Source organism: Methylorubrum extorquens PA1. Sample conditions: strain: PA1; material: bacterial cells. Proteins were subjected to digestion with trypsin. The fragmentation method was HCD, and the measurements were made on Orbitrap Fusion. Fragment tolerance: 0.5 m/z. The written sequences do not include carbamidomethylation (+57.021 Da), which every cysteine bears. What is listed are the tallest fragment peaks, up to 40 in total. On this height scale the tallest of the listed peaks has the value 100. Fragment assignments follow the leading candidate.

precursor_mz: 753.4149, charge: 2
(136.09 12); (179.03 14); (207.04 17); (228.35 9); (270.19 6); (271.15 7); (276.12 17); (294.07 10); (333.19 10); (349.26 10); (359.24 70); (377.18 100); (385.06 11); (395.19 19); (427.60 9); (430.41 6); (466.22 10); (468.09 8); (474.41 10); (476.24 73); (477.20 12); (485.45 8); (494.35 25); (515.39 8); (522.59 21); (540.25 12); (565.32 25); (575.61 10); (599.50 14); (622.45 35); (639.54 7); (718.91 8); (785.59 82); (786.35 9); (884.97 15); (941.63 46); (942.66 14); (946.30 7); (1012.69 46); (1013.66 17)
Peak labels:
359.24 y3 +LVK
474.41 y4 +D
575.61 y5 +T
785.59 y7 +PL
941.63 y9 +GV
1012.69 y10 +A
207.04 b1 +(carb)-Y
294.07 b2 +S
395.19 b3 +T
494.35 b4 +V
565.32 b5 +A
622.45 b6 +G
228.35 y2-H2O
276.12 b2-H2O
377.18 b3-H2O
476.24 b4-H2O
179.03 a1
466.22 a4
136.09 imm Y
477.20 b4-H2O iso1
942.66 y9 iso1
1013.66 y10 iso1
Peptide matches:
1) (carb)-YSTVAGVPLTDLVK (90%)
Theoretical neutral mass: 1504.8137 Da
Mass error: +1.0 ppm
Cleavages seen: 10 of 13
Source protein: Malate dehydrogenase (mdh, A9W386)
Organism: Methylorubrum extorquens
Residues whose order the peaks leave open: P8-L9, L12-K14